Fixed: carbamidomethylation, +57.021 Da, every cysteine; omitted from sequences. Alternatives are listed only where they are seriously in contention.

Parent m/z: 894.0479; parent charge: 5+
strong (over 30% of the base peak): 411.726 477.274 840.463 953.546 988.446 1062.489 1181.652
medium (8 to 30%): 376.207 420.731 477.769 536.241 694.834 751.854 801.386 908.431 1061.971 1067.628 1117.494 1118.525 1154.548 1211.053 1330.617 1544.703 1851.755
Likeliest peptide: LRPDLSSAIIDPFYQQTTLALFCDVVNPDTGTPYNRDPR - probable
Formula: C198H305N53O63S
Calculated monoisotopic mass: 4465.2012 Da
Precursor mass error: +0.4 ppm
Matched intensity: 73%
Species: Caulobacter vibrioides
Measured neutral mass: 4465.203 Da
Residues whose order the peaks leave open: L1-A8, I10-D11, P12-A20, D24-V25, P28-R39
Fragment matches:
- b7-H2O 2+, 376.207
- b8-H2O 2+, 411.726
- b8 2+, 420.731
- b9 2+, 477.274
- y12 2+, 694.834
- y13 2+, 751.854
- y14 2+, 801.386
- b8, 840.463
- y16 2+, 908.431
- b9, 953.546
- y17 2+, 988.446
- y18 2+, 1061.971
- y19 2+, 1118.525
- b11, 1181.652

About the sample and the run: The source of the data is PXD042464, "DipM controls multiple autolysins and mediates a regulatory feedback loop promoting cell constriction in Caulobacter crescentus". Species sampled: Caulobacter vibrioides. The digestion used trypsin. These are HCD spectra acquired on Q Exactive Plus.